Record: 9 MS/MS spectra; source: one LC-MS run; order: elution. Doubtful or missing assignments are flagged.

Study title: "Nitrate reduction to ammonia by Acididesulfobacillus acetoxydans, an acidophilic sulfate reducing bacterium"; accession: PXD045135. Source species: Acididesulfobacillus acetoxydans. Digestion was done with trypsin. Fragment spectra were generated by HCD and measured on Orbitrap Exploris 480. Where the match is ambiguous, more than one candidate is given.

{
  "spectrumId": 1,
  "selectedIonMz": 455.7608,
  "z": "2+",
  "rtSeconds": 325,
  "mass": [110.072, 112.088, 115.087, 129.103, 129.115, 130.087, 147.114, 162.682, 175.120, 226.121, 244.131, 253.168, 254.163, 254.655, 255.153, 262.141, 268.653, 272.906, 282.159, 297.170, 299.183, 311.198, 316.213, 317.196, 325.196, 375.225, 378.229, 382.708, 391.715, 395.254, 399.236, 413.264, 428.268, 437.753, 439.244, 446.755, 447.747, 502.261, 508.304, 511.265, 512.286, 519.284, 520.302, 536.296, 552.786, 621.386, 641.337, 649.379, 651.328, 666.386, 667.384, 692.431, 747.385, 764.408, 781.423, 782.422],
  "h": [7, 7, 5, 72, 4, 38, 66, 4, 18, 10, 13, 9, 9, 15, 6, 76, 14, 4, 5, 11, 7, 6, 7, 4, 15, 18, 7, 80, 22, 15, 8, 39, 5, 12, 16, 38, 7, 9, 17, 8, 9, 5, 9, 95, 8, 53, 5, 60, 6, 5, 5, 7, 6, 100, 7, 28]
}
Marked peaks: 147.11 y1 +K, 262.14 y2 +D, 375.23 y3 +L, 512.29 y4 +H, 399.24 b3 +IRE, 536.30 b4 +H, 268.65 b4 2+, 649.38 b5 +L, 325.20 b5 2+, 764.41 b6 +D, 382.71 b6 2+, 129.10 y1-H2O, 130.09 y1-NH3, 244.13 y2-H2O, 253.17 b2-NH3, 747.39 b6-NH3, 508.30 a4, 621.39 a5, 446.76 prec-H2O 2+, 110.07 imm. H, 112.09 imm. R-NH3, 129.12 imm. R
Likeliest peptide: IREHLDK - 0.80

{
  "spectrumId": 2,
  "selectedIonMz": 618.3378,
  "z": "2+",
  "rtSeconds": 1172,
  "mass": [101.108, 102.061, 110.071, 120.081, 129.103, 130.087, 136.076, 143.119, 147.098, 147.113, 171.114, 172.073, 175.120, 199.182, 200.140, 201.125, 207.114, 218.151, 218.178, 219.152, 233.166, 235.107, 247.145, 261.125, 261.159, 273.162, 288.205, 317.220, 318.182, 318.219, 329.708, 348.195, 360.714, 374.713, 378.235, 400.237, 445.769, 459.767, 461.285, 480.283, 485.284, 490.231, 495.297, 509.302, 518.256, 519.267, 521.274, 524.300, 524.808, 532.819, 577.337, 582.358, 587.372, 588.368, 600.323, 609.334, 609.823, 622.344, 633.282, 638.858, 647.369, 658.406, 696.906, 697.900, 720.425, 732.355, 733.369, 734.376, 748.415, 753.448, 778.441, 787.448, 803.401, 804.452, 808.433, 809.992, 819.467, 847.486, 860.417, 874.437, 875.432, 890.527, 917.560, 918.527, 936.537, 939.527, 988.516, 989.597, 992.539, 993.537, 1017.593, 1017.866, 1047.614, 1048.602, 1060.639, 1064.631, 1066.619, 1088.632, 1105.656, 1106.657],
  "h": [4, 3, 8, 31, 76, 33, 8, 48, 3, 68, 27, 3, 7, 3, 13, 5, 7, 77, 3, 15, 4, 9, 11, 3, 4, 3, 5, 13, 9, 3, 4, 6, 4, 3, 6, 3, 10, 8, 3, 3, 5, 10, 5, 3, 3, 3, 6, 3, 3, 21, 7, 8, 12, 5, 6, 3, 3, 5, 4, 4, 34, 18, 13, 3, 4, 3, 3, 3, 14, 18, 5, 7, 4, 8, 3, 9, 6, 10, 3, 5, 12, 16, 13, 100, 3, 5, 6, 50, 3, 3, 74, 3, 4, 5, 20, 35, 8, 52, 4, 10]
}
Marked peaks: nothing assigned
Likeliest peptide: unknown
Seems to contain ions of: AVFIRAPYVAK, 2+, precursor 617.87. Ions: 147.11 y1, 171.11 b2, 218.15 y2, 317.22 y3, 318.18 b3, 480.28 y4, 577.34 y5, 658.41 b6, 917.56 y8, 1017.59 b9, 1064.63 y9, 1088.63 b10

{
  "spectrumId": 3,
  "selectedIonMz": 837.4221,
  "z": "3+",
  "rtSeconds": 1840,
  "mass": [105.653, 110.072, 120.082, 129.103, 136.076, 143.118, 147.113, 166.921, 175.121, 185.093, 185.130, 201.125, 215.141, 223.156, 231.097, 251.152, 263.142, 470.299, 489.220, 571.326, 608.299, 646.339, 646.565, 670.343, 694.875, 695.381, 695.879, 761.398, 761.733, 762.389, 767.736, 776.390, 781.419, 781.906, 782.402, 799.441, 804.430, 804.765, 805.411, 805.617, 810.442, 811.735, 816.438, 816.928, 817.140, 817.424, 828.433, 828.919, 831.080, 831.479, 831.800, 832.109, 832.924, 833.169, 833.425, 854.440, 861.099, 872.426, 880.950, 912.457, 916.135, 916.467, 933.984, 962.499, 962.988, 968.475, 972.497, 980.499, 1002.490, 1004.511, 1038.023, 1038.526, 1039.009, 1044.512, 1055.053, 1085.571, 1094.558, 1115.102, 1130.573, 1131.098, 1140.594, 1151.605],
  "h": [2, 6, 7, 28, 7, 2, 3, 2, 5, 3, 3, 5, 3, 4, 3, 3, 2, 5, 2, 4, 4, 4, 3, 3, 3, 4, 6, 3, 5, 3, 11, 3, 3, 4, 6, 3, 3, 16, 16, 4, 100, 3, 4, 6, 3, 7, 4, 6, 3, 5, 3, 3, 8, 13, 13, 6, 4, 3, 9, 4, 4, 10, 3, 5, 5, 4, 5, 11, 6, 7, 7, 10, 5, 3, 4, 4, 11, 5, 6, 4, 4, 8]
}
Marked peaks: nothing assigned
Likeliest peptide: unassigned

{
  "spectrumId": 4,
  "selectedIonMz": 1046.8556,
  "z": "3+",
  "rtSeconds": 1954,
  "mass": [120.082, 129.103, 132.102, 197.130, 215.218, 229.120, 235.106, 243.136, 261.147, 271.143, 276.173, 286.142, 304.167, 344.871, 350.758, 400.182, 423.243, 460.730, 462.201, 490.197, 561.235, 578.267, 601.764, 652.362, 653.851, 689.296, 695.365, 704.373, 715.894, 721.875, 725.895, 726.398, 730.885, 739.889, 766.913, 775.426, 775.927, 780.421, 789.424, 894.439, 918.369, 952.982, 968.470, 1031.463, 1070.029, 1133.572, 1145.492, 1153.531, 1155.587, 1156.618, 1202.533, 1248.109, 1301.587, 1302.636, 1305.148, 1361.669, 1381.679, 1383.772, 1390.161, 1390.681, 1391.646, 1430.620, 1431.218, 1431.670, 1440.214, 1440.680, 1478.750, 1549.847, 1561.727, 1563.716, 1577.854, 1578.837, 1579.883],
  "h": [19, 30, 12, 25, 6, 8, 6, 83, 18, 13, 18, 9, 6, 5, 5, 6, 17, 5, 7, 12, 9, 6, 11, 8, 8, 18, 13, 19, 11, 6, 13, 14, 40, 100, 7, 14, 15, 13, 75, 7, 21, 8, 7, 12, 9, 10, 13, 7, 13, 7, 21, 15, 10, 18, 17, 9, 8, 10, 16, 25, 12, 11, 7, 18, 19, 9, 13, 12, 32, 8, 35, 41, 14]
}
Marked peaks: nothing assigned
Likeliest peptide: unknown

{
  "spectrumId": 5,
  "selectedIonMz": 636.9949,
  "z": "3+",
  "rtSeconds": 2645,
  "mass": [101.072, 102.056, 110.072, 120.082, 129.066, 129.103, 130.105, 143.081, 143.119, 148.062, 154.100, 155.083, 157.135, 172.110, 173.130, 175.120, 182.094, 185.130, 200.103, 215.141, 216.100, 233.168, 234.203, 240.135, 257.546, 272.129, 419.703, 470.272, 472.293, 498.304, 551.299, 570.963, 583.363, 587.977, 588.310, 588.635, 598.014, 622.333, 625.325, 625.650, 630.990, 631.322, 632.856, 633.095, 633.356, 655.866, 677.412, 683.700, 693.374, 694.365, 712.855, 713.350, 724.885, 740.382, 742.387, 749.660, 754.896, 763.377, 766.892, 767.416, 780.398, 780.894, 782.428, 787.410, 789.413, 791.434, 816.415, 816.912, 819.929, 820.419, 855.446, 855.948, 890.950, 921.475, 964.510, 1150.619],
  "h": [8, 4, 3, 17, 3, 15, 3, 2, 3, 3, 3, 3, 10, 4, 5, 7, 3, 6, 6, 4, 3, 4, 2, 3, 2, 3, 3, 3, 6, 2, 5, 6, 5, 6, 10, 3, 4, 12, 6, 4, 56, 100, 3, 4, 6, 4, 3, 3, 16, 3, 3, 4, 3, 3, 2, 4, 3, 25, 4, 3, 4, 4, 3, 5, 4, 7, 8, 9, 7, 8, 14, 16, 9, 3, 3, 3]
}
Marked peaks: nothing assigned
Likeliest peptide: no confident match

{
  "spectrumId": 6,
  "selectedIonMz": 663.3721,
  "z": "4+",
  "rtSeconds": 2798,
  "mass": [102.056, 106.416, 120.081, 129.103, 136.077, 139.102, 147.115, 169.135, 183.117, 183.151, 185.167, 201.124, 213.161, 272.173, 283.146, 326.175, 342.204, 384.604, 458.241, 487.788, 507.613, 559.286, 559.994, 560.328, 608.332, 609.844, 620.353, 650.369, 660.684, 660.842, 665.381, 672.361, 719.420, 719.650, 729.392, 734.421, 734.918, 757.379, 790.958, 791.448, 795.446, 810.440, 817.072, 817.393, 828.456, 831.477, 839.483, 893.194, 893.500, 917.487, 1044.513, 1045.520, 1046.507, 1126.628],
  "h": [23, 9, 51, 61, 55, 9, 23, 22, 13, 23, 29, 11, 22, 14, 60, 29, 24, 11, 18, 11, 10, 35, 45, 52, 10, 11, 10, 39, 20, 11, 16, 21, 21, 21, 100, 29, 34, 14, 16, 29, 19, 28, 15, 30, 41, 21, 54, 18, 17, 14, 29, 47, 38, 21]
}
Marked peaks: nothing assigned
Likeliest peptide: no peptide assigned

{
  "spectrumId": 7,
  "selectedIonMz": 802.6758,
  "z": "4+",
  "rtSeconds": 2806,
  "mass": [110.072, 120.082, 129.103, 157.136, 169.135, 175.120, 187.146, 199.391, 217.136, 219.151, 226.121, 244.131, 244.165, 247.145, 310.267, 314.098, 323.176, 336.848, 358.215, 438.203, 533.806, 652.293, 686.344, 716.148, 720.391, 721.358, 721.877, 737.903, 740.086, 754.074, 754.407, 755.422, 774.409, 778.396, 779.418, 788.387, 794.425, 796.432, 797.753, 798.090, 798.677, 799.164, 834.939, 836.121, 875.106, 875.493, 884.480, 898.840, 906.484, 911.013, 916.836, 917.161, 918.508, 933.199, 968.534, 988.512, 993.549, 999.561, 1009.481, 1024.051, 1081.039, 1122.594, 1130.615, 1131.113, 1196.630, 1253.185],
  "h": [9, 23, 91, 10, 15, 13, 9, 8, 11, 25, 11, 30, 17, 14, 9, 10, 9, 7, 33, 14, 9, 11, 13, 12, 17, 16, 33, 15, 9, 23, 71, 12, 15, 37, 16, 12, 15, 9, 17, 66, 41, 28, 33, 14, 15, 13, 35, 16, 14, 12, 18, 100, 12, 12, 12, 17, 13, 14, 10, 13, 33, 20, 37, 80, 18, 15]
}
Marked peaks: nothing assigned
Likeliest peptide: not identified

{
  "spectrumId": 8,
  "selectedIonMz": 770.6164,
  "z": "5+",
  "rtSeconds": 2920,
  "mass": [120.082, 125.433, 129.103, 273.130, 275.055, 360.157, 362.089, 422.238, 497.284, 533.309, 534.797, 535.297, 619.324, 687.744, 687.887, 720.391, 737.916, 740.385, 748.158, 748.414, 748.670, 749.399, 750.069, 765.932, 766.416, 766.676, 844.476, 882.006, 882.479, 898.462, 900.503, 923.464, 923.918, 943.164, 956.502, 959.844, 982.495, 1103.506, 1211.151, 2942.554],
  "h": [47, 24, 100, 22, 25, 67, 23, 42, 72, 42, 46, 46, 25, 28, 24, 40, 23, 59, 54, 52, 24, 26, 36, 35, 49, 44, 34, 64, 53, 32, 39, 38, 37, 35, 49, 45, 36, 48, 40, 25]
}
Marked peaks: nothing assigned
Likeliest peptide: none found

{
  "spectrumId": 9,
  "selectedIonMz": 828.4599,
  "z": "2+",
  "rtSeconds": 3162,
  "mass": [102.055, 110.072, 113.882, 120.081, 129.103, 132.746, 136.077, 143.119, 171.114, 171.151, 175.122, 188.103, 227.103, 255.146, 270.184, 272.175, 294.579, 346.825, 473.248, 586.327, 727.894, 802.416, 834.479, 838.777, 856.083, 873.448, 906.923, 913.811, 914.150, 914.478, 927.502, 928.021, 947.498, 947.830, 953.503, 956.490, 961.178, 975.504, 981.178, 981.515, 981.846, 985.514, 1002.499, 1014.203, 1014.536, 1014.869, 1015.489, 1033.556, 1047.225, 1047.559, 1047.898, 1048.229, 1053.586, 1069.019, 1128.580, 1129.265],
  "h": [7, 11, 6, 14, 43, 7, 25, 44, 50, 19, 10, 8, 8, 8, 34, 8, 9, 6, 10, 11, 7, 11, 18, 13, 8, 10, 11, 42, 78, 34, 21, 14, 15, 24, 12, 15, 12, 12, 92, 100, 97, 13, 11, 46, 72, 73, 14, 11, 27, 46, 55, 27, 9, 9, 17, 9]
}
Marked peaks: nothing assigned
Likeliest peptide: no confident match